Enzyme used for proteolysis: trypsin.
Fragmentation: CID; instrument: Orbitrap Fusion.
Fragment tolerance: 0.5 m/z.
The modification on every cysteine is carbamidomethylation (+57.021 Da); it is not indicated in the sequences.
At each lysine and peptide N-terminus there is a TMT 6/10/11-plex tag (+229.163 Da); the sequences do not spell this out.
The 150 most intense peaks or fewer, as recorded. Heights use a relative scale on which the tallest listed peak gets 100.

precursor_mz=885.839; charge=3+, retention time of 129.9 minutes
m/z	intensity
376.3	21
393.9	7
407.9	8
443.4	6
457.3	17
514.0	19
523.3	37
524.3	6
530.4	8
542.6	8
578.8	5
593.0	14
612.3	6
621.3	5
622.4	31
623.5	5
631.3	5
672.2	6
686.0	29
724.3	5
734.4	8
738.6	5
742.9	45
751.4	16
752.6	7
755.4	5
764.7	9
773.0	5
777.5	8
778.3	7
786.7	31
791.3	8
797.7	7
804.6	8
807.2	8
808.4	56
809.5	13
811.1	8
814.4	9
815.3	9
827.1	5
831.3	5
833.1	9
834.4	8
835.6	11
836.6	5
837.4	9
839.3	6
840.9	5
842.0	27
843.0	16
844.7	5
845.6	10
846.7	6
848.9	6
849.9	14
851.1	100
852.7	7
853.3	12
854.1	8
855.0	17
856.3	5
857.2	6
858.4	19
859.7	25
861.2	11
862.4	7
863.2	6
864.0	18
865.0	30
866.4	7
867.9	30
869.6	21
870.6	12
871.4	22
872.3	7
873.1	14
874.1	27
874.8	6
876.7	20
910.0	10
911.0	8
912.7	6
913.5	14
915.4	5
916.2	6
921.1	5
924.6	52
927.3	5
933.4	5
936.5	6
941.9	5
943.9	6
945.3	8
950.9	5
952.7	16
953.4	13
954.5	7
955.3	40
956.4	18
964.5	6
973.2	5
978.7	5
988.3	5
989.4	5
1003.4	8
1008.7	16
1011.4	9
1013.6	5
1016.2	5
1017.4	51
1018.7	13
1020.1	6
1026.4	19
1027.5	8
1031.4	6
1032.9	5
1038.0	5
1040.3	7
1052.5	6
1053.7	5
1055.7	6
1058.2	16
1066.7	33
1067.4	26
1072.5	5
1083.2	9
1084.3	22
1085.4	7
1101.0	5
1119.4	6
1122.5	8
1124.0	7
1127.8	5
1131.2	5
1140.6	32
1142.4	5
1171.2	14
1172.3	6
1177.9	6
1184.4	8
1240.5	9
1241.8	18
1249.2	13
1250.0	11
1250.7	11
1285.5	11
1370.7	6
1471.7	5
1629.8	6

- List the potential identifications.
  AKGVVIGTGENSEFGEVFK
ID confidence: near certain

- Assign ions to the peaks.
  y1	376.3
b4^2	407.9
b5^2	457.3
b6^2	514.0
y2	523.3
y2 M+1	524.3
b8^2	593.0
y3	622.4
y3 M+1	623.5
b10^2	686.0
b11^2	742.9
y4	751.4
b12-H2O^2	777.5
b12^2	786.7
y5	808.4
y5 M+1	809.5
b4	814.4
b13-H2O^2	842.0
b13^2	851.1
b5	913.5
b14^2	924.6
b15^2	953.4
y6	955.3
y6 M+1	956.4
b6-H2O or b16-H2O^2	1008.7
b16^2	1017.4
b17-H2O^2	1058.2
b7-NH3 or b17^2	1066.7
b18^2	1140.6
b9	1241.8
y9	1285.5
b10	1370.7
y11	1471.7
y13	1629.8

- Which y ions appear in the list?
  y1, y2, y3, y4, y5, y6, y9, y11 and y13.

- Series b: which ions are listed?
  b4, b5, b6, b8, b9, b10, b11, b12, b13, b14, b15, b16 and b18.